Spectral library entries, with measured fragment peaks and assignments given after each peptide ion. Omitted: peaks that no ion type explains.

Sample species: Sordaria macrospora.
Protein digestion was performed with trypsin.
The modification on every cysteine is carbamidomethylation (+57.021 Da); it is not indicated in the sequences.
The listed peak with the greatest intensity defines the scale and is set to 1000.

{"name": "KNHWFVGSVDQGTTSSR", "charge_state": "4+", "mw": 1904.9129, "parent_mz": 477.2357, "mz": [145.061, 159.091, 159.112, 175.119, 187.108, 215.103, 226.118, 244.093, 244.128, 262.152, 295.648, 306.160, 324.143, 334.154, 349.183, 357.179, 359.154, 362.192, 363.178, 380.204, 406.715, 432.216, 438.188, 450.230, 549.257, 551.278, 566.284, 590.288, 608.299, 696.326, 713.352, 718.346, 719.335, 784.423, 812.424, 833.372, 834.364, 869.437, 938.460, 956.474, 1076.492], "intensity": [68, 497, 178, 163, 79, 92, 239, 98, 98, 169, 83, 81, 127, 53, 674, 209, 155, 88, 111, 244, 78, 50, 87, 1000, 149, 379, 244, 893, 737, 178, 323, 337, 150, 238, 260, 466, 89, 129, 352, 264, 65], "annotation": ["internal GS", "imm W", "internal SV-CO", "y(1)", "internal SV", "internal VD", "b(2)-NH3", "internal DQ", "internal VGS", "y(2)", "y(6)-H2O++", "internal WF-CO", "internal HW", "internal WF", "y(3)", "b(5)++", "internal GSVD", "b(3)-H2O", "b(3)-NH3", "b(3)", "b(6)++", "y(4)-H2O", "internal NHW", "y(4)", "b(4)-NH3", "y(5)", "b(4)", "y(6)-H2O", "y(6)", "b(5)-NH3", "b(5)", "y(7)-H2O", "y(7)-NH3", "a(6)", "b(6)", "y(8)-H2O", "y(8)-NH3", "b(7)", "b(8)-H2O", "b(8)", "y(11)-H2O"]}
Match probability: 0.99

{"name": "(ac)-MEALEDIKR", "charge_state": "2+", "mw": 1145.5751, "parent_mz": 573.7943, "mz": [84.045, 86.097, 102.055, 104.053, 146.063, 157.134, 173.092, 174.058, 175.119, 183.076, 185.128, 201.087, 215.139, 243.134, 286.186, 296.160, 303.101, 303.212, 314.169, 330.687, 346.145, 356.131, 358.159, 374.138, 387.228, 416.297, 422.749, 478.263, 487.269, 514.296, 531.325, 564.790, 642.354, 660.367, 755.447, 756.428, 773.450, 844.487, 955.523, 973.532], "intensity": [75, 250, 432, 146, 490, 87, 61, 656, 310, 35, 53, 94, 28, 17, 14, 12, 875, 87, 17, 22, 13, 13, 34, 578, 132, 281, 134, 230, 76, 19, 440, 20, 66, 1000, 22, 25, 897, 788, 105, 394], "annotation": ["imm E-H2O", "imm L/I", "imm E", "imm M", "a(1)", "internal AL-CO", "internal EA-CO", "b(1)", "y(1)", "internal EA-H2O", "internal AL", "internal EA", "internal LE-CO", "internal LE", "y(2)-NH3", "internal EAL-H2O", "b(2)", "y(2)", "internal EAL", "y(5)++", "a(3)", "b(3)-H2O", "internal LED", "b(3)", "y(6)++", "y(3)", "y(7)++", "y(8)-H2O++", "y(8)++", "y(4)-NH3", "y(4)", "precursor-H2O++", "y(5)-H2O", "y(5)", "y(6)-H2O", "y(6)-NH3", "y(6)", "y(7)", "y(8)-H2O", "y(8)"]}
Match probability: 0.99

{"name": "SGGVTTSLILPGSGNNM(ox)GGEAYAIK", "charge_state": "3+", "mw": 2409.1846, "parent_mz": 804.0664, "mz": [201.123, 202.082, 260.197, 273.154, 301.150, 314.207, 331.233, 384.188, 419.226, 485.234, 494.294, 565.330, 685.349, 703.359, 751.397, 797.883, 798.382, 808.417, 816.439, 891.453, 955.449, 1417.664, 1464.645, 1481.671], "intensity": [72, 160, 150, 192, 110, 61, 183, 55, 160, 107, 61, 149, 193, 85, 48, 95, 273, 413, 188, 69, 114, 332, 255, 1000], "annotation": ["internal VT", "b(3)", "y(2)", "a(4)", "b(4)", "y(3)-NH3", "y(3)", "b(5)-H2O", "internal AYAI", "b(6)-H2O", "y(4)", "y(5)", "b(8)-H2O", "b(8)", "y(7)", "y(16)++", "precursor-NH3+++", "y(8)", "b(9)", "y(9)-CH4SO", "y(9)", "y(15)-CH4SO", "y(15)-NH3", "y(15)"]}
Match probability: 0.99

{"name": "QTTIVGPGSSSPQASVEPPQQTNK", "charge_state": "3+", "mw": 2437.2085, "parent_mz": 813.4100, "mz": [226.118, 230.113, 261.156, 297.155, 313.150, 323.171, 331.161, 362.203, 384.187, 426.234, 427.220, 444.245, 451.232, 490.262, 515.321, 525.303, 543.314, 552.279, 582.323, 600.332, 612.299, 666.323, 715.373, 794.415, 795.406, 823.432, 841.443, 910.460, 923.458, 941.468, 997.493, 1015.506, 1040.531, 1127.569, 1198.603, 1380.676, 1406.697, 1423.723, 1424.715], "intensity": [656, 236, 95, 231, 234, 102, 137, 167, 144, 298, 321, 288, 158, 184, 93, 277, 361, 129, 184, 113, 188, 98, 702, 155, 314, 103, 122, 141, 902, 1000, 458, 376, 325, 598, 443, 152, 124, 126, 153], "annotation": ["internal PQ", "b(2)", "y(2)", "internal PQA", "b(3)-H2O", "internal PPQ", "b(3)", "y(3)", "internal SPQA", "b(4)-H2O", "b(4)-NH3", "b(4)", "internal PPQQ", "y(4)", "a(5)", "b(5)-H2O", "b(5)", "internal PPQQT", "b(6)-H2O", "b(6)", "internal PQASVE", "internal PPQQTN", "y(6)", "y(7)-H2O", "y(7)-NH3", "b(9)-H2O", "b(9)", "b(10)-H2O", "y(8)-H2O", "y(8)", "b(11)-H2O", "b(11)", "y(9)", "y(10)", "y(11)", "b(15)-H2O", "y(13)-NH3", "y(13)", "y(13) isotope"]}
Match probability: 0.99

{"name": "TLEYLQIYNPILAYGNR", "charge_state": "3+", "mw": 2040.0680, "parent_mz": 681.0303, "mz": [175.119, 183.149, 187.144, 211.144, 214.156, 215.139, 242.150, 249.160, 265.119, 277.155, 278.113, 293.113, 324.227, 325.187, 329.157, 344.183, 346.184, 391.198, 405.213, 489.237, 492.220, 507.242, 509.246, 534.254, 563.259, 580.284, 602.322, 620.335, 647.342, 676.347, 693.368, 730.373, 748.384, 806.453, 843.458, 861.470, 903.505, 1006.520, 1017.545, 1024.539, 1121.561, 1180.616, 1293.681], "intensity": [55, 184, 420, 56, 25, 168, 92, 54, 24, 42, 110, 38, 24, 22, 31, 84, 91, 29, 71, 38, 26, 55, 253, 25, 16, 502, 60, 51, 37, 15, 1000, 71, 127, 103, 43, 156, 666, 14, 166, 18, 51, 111, 19], "annotation": ["y(1)", "internal PI-CO", "a(2)", "internal PI", "internal LQ-CO", "b(2)", "internal LQ", "internal YL-CO", "internal EY-CO", "internal YL", "internal YN", "internal EY", "internal PIL", "internal NPI", "y(3)-NH3", "b(3)", "y(3)", "internal IYN", "internal YLQ", "b(4)-H2O", "y(4)-NH3", "b(4)", "y(4)", "internal EYLQ", "y(5)-NH3", "y(5)", "b(5)-H2O", "b(5)", "y(11)++", "y(6)-NH3", "y(6)", "b(6)-H2O", "b(6)", "y(7)", "b(7)-H2O", "b(7)", "y(8)", "b(8)-H2O", "y(9)", "b(8)", "b(9)-NH3", "y(10)", "y(11)"]}
Match probability: 0.99

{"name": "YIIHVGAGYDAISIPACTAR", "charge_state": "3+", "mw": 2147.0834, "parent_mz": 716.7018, "mz": [169.097, 175.119, 249.159, 277.153, 329.127, 507.235, 527.296, 578.271, 626.364, 658.292, 675.323, 754.422, 788.406, 811.443, 875.439, 974.505, 988.513, 1089.537, 1132.583, 1160.574, 1273.640, 1342.677, 1360.672], "intensity": [13, 26, 54, 28, 15, 36, 41, 60, 69, 36, 1000, 40, 76, 36, 360, 34, 22, 191, 11, 177, 10, 119, 15], "annotation": ["internal PA", "y(1)", "a(2)", "b(2)", "internal PAC", "y(4)", "b(4)", "y(5)", "b(5)", "y(6)-NH3", "y(6)", "b(7)", "y(7)", "b(8)", "y(8)", "b(9)", "y(9)", "b(10)", "a(11)", "b(11)", "b(12)", "b(13)-H2O", "b(13)"]}
Match probability: 0.99